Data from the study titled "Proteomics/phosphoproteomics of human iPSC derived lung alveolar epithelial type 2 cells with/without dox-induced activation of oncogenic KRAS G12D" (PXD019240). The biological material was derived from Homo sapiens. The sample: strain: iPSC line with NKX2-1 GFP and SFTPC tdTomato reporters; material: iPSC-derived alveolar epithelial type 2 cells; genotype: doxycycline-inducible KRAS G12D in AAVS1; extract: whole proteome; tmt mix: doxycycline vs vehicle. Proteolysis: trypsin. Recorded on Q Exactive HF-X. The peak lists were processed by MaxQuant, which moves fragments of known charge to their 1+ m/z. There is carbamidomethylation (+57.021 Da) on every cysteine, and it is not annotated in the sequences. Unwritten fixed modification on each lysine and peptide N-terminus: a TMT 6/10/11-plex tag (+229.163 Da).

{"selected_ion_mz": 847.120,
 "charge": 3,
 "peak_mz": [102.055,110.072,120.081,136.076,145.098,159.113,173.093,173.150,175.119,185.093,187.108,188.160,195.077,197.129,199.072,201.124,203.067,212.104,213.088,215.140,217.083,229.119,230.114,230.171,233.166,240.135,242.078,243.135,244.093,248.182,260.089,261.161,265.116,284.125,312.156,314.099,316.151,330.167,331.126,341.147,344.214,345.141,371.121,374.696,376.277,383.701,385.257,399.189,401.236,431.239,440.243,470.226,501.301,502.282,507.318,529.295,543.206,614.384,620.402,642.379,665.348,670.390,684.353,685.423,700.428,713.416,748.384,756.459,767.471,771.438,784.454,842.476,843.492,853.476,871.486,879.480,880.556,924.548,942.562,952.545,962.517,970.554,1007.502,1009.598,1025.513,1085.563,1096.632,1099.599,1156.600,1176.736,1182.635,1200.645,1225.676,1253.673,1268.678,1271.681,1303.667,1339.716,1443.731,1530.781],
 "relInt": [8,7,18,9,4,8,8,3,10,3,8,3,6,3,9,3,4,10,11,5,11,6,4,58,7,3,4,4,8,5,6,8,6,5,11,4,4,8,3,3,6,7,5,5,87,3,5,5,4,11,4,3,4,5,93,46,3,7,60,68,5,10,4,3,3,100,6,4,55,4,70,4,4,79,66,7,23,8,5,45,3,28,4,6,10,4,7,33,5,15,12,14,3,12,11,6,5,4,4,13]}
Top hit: NGQLAASVETAGDSELFLMK - 99%
Bond coverage: 18 of 19
Assigned peaks: 713.416: b5 | 507.318: y2 | 376.277: y1 | 853.476: b7-H2O | 784.454: b6 | 642.379: b4 | 871.486: b7 | 620.402: y3 | 230.171: intact tag | 767.471: y4 | 529.295: b3 | 952.545: b8-H2O | 1099.599: b9 | 970.554: b8 | 880.556: y5 | 120.081: imm. F | 1200.645: b10 | 1253.673: b11-H2O | 1182.635: b10-H2O | 1268.678: y9 | 217.083: internal-SE | 312.156: internal-VET-H2O | 212.104: internal-AAS-H2O | 199.072: internal-SE-H2O | 244.093: internal-AGD | 261.161: internal-LF | 159.113: internal-SV-CO | 187.108: internal-SV | 102.055: imm. E | 330.167: internal-VET | 173.093: internal-TA | 345.141: internal-TAGD | 1096.632: y7 | 233.166: internal-LF-CO | 614.384: a4 | 1271.681: b11 | 1009.598: y6 | 344.214: b1 | 229.119: internal-VE | 260.089: internal-GDS | 942.562: a8 | 215.140: internal-EL-CO | 316.151: internal-SVE | 230.114: internal-AAS | 203.067: internal-DS | 242.078: internal-GDS-H2O | 756.459: a6 | 843.492: a7 | 401.236: b2 | 1443.731: b13 | 501.301: a3 | 243.135: internal-EL | 1339.716: y10 | 145.098: internal-TA-CO | 201.124: internal-VE-CO | 685.423: a5 | 331.126: internal-AGDS